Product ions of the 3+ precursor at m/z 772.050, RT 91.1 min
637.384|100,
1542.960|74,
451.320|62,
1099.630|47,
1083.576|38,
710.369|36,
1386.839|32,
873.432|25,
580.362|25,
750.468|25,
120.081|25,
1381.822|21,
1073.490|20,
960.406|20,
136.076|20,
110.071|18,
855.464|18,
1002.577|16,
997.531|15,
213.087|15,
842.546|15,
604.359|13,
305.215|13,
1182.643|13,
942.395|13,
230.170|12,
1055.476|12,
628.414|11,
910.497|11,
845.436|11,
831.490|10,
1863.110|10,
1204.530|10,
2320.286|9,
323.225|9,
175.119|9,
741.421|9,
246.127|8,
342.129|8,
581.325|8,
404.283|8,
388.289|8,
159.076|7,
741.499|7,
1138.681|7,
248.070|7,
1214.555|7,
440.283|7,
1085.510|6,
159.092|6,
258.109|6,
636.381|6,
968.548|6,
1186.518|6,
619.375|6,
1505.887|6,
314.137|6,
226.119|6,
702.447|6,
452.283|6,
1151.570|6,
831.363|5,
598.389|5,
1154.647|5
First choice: SATGEAWQEIMLSC[Carbamidomethyl]LGEK[TMTpro]
Posterior probability: 0.99
Lower-ranked matches: none found
Calculated monoisotopic mass: 2313.1306 Da
Explained intensity: 36%
Bonds covered: 11 of 17
Protein match: Voltage-dependent R-type calcium channel subunit alpha-1E (Cacna1e, Q07652)
Residues: 1611-1628
Neutral mass: 2313.128 Da
Order not shown by the fragments: S1-A2, T3-Q8
Peak labels: 159.076 [b2], 159.092 [imm W], 258.109 [int GEA], 305.215 [whole tag], 451.320 [y1], 580.362 [y2], 619.375 [y3-H2O], 637.384 [y3], 750.468 [y4], 831.363 [b8], 910.497 [y5], 942.395 [b9-H2O], 960.406 [b9], 997.531 [y6], 1055.476 [b10-H2O], 1073.490 [b10], 1186.518 [b11-H2O], 1204.530 [b11]

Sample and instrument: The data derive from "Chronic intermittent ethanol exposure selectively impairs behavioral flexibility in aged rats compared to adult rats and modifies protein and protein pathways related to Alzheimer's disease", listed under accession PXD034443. The sample is from Rattus norvegicus. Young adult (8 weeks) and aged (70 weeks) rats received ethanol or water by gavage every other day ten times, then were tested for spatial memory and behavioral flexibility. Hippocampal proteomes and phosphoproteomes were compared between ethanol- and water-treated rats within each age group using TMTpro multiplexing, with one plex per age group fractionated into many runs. Conditions of this sample: material: hippocampus; time: young adult (8 weeks old at start); tmt mix: ethanol gavage and water gavage rats; fraction: 20. Enzymatic digestion was performed using trypsin. Spectrometer: Q Exactive HF.